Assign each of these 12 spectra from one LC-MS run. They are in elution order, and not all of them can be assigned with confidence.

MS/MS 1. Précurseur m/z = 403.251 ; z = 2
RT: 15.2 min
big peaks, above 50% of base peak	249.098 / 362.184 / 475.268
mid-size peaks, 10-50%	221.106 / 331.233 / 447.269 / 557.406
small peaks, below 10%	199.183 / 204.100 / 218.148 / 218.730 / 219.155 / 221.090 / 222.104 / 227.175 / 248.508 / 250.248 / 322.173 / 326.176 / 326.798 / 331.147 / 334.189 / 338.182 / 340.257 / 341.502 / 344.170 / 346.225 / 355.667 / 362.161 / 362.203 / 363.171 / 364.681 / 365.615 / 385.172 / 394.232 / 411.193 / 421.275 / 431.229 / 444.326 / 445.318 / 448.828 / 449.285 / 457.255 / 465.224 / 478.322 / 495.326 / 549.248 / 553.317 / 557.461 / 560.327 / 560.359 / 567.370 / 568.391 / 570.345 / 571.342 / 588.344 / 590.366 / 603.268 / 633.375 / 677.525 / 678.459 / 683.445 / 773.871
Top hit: (pyro)-EHLLLAK (confidence 0.25)
Labelled peaks:
ion	m/z
b(3)	362.184
b(2)	249.098
b(4)	475.268
a(2)	221.106
a(4)	447.269
y(5)	557.406
y(3)	331.233
b(5)	588.344
a(3)	334.189
y(2)	218.148
y(4)	444.326
a(5)	560.359
b(5)-18	570.345
b(3)-18	344.170
b(4)-18	457.255
internal-LL	227.175

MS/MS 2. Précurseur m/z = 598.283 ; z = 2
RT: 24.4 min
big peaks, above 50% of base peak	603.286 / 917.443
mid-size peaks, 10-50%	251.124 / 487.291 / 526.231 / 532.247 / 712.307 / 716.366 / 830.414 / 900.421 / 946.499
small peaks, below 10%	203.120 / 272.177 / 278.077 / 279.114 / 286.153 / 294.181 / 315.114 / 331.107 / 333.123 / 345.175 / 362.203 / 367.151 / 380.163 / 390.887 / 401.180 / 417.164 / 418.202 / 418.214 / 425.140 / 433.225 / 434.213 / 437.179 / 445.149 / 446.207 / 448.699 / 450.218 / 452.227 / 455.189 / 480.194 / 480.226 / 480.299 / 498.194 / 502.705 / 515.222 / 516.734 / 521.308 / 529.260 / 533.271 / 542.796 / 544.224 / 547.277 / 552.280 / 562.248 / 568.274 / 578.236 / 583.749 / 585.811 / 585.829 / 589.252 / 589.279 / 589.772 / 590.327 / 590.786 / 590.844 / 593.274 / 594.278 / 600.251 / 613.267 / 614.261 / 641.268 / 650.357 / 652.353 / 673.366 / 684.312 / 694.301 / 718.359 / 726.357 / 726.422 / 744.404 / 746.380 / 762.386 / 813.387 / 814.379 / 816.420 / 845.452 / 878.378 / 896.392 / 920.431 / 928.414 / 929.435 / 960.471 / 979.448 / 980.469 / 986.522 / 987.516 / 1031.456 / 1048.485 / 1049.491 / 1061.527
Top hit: no peptide assigned

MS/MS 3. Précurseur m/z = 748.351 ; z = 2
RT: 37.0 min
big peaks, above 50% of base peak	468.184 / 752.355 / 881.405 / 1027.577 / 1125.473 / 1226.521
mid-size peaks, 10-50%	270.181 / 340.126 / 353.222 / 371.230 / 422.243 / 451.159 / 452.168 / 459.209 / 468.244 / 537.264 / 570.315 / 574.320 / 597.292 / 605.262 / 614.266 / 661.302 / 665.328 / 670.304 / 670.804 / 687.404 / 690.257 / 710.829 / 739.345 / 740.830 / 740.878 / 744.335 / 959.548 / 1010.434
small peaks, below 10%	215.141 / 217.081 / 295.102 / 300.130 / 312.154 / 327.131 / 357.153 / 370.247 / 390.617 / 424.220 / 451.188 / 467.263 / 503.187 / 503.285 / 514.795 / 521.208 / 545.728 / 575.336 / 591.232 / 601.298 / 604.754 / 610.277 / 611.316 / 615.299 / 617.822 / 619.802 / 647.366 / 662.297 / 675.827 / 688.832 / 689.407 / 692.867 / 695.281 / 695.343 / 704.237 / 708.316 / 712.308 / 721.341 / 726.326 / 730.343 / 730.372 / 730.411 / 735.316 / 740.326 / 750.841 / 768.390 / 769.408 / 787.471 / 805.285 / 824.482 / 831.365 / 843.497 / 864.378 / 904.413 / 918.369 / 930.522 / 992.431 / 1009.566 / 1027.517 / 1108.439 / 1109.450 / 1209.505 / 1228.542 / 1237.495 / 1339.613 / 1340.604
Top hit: GVLTDEESQS(fo)FQK (confidence 0.45) / GVLTEDESQS(fo)FQK (confidence 0.25)
Labelled peaks for the leading candidate:
ion	m/z
y(6)	752.355
y(9)	1125.473
y(7)	881.405
y(10)	1226.521
y(8)	1010.434
precursor-18^2+	739.345
y(11)-18^2+	661.302
y(5)	665.328
y(11)^2+ iso1	670.804
b(4)	371.230
y(3)	422.243
b(4)-18	353.222
y(4)	537.264
internal-LTDE	459.209
b(3)	270.181
y(11)^2+	670.304
b(7)	744.335
b(6)-18	597.292
b(5)-18	468.244
y(12)-18^2+	710.829
b(7)-18	726.326
internal-LT	215.141
internal-TD	217.081
b(8)	831.365
y(8)-18	992.431
b(6)	615.299
y(7)-17	864.378
y(10)-18^2+	604.754
y(9)-17	1108.439
y(11)	1339.613
y(10)-17	1209.505
y(6)-17	735.316

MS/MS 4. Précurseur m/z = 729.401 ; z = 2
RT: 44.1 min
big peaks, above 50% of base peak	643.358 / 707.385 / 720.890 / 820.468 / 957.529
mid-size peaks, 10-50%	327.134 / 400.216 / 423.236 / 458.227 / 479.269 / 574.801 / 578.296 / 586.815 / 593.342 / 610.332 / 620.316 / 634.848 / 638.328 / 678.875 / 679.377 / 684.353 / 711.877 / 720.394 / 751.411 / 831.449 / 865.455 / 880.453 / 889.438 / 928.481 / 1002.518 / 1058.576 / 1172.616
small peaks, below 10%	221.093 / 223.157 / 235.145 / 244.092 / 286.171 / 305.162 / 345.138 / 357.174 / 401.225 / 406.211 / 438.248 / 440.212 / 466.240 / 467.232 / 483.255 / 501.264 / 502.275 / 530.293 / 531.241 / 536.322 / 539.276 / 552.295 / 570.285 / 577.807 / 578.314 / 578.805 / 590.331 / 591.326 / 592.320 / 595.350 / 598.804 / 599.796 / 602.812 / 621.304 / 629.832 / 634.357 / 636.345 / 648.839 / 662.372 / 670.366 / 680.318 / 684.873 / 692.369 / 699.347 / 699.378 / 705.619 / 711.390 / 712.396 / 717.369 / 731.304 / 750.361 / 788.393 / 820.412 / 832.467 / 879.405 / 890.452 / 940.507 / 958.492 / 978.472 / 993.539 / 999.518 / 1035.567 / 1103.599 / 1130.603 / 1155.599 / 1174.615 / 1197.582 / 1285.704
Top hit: TAINTHLNGLSFR(me) (confidence 0.80)
Labelled peaks:
ion	m/z
y(7)	820.468
y(6)	707.385
precursor-17^2+	720.890
y(11)^2+	643.358
y(8)	957.529
precursor-18^2+	720.394
y(9)	1058.576
y(10)^2+	586.815
b(6)	638.328
y(10)	1172.616
y(5)	593.342
a(6)	610.332
b(7)	751.411
y(8)^2+	479.269
b(6)-18	620.316
y(3)	423.236
y(12)^2+	678.875
b(4)	400.216
b(8)	865.455
y(11)-17^2+	634.848
y(10)-17^2+	578.296
y(11)-18^2+	634.357
internal-INTH	466.240
b(5)-18	483.255
y(8)-17	940.507
b(5)	501.264
y(4)	536.322
b(10)	1035.567
y(3)-17	406.211
y(12)-17^2+	670.366
b(6)-17	621.304
y(10)-17	1155.599
y(10)-18^2+	577.807
y(11)	1285.704

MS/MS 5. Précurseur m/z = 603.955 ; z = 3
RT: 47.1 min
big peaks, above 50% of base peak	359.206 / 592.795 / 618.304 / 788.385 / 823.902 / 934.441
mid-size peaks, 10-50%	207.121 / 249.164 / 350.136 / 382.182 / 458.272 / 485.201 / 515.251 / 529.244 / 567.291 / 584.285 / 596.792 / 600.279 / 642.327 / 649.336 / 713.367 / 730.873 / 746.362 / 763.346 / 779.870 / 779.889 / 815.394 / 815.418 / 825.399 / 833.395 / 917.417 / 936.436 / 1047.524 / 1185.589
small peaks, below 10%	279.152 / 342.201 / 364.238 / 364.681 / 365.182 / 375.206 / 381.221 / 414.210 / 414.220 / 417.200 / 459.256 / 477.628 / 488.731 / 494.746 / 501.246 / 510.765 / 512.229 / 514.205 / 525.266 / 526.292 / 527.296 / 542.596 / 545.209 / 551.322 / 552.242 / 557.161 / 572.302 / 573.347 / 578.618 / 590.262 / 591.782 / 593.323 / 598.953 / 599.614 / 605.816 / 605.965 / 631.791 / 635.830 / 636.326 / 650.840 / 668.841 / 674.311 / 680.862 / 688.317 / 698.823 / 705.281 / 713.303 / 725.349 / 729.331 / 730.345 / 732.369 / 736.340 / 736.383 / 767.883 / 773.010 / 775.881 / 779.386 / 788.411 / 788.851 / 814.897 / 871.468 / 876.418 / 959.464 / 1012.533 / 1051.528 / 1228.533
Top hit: YADYLHITSQC(cam)VPS(fo)K (confidence 0.85)
Elemental formula: C80H120N20O26S
Monoisotopic mass: 1808.8403 Da
Backbone bonds with an ion: 11 of 14
Labelled peaks:
ion	m/z
y(14)^2+	823.902
y(8)	934.441
y(13)^2+	788.385
y(5)	618.304
y(10)^2+	592.795
y(7)	833.395
y(6)	746.362
y(9)	1047.524
y(4)	458.272
y(12)^2+	730.873
y(14)-17^2+	815.394
y(5)-18	600.279
internal-DYLH	529.244
b(6)	763.346
y(11)^2+	649.336
y(9)-18^2+	515.251
y(8)-17	917.417
b(10)^2+	596.792
y(13)-17^2+	779.870
b(3)	350.136
y(10)-17^2+	584.285
b(6)^2+	382.182
b(8)-18	959.464
internal-LHI	364.238
y(6)-18^2+	364.681
b(7)	876.418
internal-YLH	414.220
y(7)^2+	417.200
y(6)-17	729.331
y(14)-18^2+	814.897
y(13)-18^2+	779.386

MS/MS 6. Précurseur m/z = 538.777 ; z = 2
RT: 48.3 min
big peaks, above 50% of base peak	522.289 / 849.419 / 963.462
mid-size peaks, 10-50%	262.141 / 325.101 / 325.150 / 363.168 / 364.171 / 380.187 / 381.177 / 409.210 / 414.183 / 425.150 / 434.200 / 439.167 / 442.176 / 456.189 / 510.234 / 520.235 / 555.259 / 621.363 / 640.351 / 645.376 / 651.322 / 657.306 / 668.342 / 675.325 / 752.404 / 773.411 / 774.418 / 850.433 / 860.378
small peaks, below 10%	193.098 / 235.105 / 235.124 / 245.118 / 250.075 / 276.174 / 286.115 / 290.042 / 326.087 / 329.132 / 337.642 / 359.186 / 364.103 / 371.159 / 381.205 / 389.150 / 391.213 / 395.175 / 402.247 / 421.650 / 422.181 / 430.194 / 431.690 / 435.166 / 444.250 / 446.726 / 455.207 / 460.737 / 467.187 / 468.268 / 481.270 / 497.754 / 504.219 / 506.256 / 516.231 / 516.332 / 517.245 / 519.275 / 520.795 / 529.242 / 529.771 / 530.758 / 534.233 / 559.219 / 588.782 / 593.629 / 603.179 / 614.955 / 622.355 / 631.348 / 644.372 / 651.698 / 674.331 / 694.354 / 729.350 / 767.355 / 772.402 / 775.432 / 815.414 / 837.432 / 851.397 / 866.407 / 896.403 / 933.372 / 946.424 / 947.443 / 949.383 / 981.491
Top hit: LNN(-nh3)MVLFDK (confidence 0.70) / LN(-nh3)NMVLFDK (confidence 0.05)
Labelled peaks for the leading candidate:
ion	m/z
y(8)	963.462
y(4)	522.289
y(7)	849.419
y(3)	409.210
y(5)	621.363
b(5)	555.259
y(2)	262.141
y(6)	752.404
internal-NN(-nh3)MV	442.176
b(6)	668.342
b(3)	325.150
b(6)-17	651.322
a(6)	640.351
b(4)-17	439.167
b(4)	456.189
y(8)-17	946.424
b(7)	815.414
y(2)-17	245.118
precursor-18^2+	529.771

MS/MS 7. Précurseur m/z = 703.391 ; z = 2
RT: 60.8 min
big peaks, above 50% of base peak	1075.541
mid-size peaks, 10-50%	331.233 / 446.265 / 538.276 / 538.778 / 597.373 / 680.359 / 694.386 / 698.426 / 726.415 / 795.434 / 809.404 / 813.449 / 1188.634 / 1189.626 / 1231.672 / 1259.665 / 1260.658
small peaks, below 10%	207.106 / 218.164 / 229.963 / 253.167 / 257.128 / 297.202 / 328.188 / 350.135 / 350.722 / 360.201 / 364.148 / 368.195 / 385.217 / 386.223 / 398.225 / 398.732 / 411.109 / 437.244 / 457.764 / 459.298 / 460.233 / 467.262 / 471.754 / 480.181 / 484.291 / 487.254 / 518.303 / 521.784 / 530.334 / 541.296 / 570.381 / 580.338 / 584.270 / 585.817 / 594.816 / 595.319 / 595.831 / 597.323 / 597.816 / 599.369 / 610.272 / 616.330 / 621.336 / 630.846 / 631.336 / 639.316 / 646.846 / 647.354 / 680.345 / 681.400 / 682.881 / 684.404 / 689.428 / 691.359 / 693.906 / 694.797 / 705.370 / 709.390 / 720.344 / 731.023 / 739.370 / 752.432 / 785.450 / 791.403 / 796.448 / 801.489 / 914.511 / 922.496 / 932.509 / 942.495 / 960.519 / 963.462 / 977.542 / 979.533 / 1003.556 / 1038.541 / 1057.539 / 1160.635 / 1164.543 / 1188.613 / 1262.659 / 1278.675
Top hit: none found

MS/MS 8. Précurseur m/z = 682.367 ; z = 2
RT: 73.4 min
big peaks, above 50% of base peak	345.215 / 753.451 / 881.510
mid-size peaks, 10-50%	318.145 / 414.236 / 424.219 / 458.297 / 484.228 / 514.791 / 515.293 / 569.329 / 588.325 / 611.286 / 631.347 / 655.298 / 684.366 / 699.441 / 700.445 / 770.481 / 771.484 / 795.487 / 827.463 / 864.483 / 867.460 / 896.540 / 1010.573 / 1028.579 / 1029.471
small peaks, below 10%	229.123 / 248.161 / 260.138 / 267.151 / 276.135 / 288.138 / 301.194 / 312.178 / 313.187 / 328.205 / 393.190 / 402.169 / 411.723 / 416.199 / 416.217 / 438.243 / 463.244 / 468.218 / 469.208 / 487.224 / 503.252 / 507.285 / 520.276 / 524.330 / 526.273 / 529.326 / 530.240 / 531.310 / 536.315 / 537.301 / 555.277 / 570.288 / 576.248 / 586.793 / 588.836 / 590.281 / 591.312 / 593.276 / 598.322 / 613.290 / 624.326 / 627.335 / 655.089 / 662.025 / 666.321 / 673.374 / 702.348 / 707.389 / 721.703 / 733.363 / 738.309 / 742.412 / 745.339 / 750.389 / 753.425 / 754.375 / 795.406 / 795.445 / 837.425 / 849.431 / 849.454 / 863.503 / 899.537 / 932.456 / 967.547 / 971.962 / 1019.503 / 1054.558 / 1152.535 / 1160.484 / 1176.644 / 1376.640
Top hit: TSFFQALQ(-nh3)IPTK (confidence 0.60) / TSFFQ(-nh3)ALQIPTK (confidence 0.10)
Labelled peaks for the leading candidate:
ion	m/z
y(8)	881.510
y(7)	753.451
y(3)	345.215
y(9)	1028.579
y(5)	569.329
y(8)-17	864.483
internal-QALQ(-nh3)	424.219
b(3)-18	318.145
y(10)^2+	588.325
y(4)	458.297
y(9)-18	1010.573
y(9)^2+	514.791
b(5)	611.286
b(5)-18	593.276
y(8)-18	863.503
b(7)	795.406
y(2)	248.161
internal-QAL	313.187

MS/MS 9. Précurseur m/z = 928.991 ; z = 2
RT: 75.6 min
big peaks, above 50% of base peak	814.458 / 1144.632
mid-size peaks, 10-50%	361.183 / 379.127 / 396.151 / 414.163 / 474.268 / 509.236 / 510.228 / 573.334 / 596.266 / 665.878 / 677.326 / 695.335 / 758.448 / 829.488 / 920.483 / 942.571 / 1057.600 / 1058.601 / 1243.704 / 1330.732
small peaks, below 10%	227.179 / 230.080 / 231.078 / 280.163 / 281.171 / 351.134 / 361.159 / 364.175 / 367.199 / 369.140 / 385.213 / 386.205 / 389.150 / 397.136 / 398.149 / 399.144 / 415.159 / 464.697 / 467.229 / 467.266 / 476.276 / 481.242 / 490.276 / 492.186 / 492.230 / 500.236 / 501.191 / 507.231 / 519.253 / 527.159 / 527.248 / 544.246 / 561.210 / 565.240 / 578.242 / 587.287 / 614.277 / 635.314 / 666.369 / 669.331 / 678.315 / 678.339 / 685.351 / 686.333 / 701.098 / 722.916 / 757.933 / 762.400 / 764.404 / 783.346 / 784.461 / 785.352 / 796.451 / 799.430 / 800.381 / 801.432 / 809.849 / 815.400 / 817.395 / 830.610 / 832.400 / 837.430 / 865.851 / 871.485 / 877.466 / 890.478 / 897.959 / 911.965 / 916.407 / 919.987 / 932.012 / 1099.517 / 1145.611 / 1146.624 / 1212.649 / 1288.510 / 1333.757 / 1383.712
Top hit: DNPSLSVSDIAK(cam)VIGER (confidence 0.75)
Labelled peaks:
ion	m/z
y(15)^2+	814.458
y(10)	1144.632
b(5)-18	509.236
precursor-17^2+	920.483
y(7)	829.488
b(4)-18	396.151
y(5)	573.334
b(5)-17	510.228
b(6)-18	596.266
y(12)	1330.732
y(6)	758.448
b(7)-18	695.335
y(4)	474.268
y(9) iso1	1058.601
y(12)^2+	665.878
y(3)	361.183
y(11)	1243.704
y(9)	1057.600
b(4)	414.163
y(8)	942.571
b(4)-17	397.136
b(6)	614.277
b(2)	230.080
y(16)^2+	871.485
b(8)	800.381
b(5)	527.248
precursor-18^2+	919.987
b(8)-17	783.346
b(13)	1383.712
b(11)	1099.517

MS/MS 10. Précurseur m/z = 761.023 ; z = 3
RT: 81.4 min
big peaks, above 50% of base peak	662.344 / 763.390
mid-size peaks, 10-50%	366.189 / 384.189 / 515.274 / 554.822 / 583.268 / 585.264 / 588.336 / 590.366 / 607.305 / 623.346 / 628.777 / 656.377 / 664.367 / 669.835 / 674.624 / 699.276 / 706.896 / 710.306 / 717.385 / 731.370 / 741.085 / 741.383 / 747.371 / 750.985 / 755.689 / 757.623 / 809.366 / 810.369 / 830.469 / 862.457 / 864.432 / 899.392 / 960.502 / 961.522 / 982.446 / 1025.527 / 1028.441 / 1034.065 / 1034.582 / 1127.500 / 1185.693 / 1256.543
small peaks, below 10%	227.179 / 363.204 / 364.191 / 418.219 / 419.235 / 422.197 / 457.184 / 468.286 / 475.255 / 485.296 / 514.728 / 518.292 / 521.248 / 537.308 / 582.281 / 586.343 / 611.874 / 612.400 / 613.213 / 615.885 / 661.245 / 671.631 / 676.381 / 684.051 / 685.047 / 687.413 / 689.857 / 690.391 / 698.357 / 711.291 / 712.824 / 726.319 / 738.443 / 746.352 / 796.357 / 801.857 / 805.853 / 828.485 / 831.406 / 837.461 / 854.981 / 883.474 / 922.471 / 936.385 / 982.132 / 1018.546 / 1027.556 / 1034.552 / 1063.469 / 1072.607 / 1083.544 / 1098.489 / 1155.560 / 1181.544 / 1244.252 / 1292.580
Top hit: SVDTMHDIEVEYVTFPGWR (confidence 0.99)
Elemental formula: C103H149N25O32S
Monoisotopic mass: 2280.0521 Da
Backbone bonds with an ion: 9 of 18
Labelled peaks:
ion	m/z
y(6)	763.390
y(5)	662.344
y(4)	515.274
b(11)	1256.543
b(11)^2+	628.777
b(14)^2+	810.369
y(7)	862.457
y(8)	1025.527
b(12)^2+	710.306
b(10)	1127.500
b(9)	1028.441
b(8)	899.392
y(6)-17	746.352
b(9)^2+	514.728
y(3)	418.219

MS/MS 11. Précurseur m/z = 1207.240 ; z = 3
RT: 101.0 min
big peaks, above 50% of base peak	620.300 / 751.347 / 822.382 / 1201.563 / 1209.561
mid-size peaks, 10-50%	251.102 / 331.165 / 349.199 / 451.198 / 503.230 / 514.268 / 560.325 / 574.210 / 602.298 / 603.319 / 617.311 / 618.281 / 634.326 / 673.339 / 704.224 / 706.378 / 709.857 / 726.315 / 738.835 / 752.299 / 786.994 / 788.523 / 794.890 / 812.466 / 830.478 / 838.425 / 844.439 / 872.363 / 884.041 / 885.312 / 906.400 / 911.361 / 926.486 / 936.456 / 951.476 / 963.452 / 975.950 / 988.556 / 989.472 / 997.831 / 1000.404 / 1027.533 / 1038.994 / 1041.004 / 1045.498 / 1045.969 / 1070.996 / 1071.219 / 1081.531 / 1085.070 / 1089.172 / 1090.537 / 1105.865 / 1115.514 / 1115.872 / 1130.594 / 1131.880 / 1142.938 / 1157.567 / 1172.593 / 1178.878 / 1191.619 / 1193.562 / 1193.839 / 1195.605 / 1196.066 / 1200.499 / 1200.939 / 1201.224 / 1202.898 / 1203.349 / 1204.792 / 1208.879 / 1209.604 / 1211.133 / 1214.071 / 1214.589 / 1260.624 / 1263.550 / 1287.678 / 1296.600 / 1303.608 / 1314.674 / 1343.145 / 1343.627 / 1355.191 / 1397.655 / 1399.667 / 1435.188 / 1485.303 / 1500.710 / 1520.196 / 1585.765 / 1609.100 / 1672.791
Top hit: FQSSAVMALQ(deam)ESC(cam)ESYLVGLFEDTNLC(cam)AIHAK (confidence 0.50) / FQSSAVMALQESC(cam)ESYLVGLFEDTNLC(cam)AIHAK picked at isotope +1 (confidence 0.10)
Labelled peaks for the leading candidate:
ion	m/z
precursor-17^3+	1201.563
b(8)	822.382
b(7)	751.347
b(6)	620.300
precursor-18^3+	1201.224
b(5)-18	503.230
y(9)^2+	514.268
y(26)^2+	1500.710
y(21)^2+	1214.071
y(24)^2+	1399.667
b(6)-18	602.298
y(19)^2+	1090.537
y(25)^2+	1435.188
y(19)-18^2+	1081.531
y(30)^2+	1672.791
y(14)^2+	794.890
y(28)^2+	1585.765
y(9)	1027.533
y(15)^2+	844.439
b(11)	1193.562
b(12)-17	1263.550
y(8)	926.486

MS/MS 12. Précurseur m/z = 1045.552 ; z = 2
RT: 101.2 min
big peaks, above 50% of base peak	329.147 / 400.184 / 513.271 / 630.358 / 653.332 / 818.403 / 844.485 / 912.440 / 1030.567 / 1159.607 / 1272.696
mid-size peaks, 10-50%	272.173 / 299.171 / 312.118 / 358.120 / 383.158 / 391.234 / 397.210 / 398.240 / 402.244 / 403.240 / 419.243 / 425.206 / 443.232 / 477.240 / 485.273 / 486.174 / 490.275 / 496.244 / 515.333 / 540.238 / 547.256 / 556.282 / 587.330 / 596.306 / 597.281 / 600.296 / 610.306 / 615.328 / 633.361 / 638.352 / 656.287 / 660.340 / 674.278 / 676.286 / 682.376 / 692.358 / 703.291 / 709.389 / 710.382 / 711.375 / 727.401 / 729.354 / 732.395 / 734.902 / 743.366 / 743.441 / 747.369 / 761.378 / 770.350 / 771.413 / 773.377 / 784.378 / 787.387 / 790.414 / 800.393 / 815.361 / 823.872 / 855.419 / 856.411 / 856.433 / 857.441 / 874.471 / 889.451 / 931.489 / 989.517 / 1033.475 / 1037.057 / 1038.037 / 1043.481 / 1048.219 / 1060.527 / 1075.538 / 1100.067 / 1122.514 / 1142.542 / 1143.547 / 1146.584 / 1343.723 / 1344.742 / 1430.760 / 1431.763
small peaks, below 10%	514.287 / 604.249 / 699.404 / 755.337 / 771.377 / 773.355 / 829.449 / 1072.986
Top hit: not identified

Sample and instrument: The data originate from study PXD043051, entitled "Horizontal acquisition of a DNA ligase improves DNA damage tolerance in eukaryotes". Sample source (organism): Adineta vaga. Soluble protein extraction by Dounce lysis, dialysis, FASP tryptic digestion, nanoUHPLC (C18 25 cm) on timsTOF Pro (Bruker) nanoLC-MS/MS. Sample details: material: whole animal soluble protein extract. Enzyme: trypsin. MS/MS acquired on timsTOF Pro.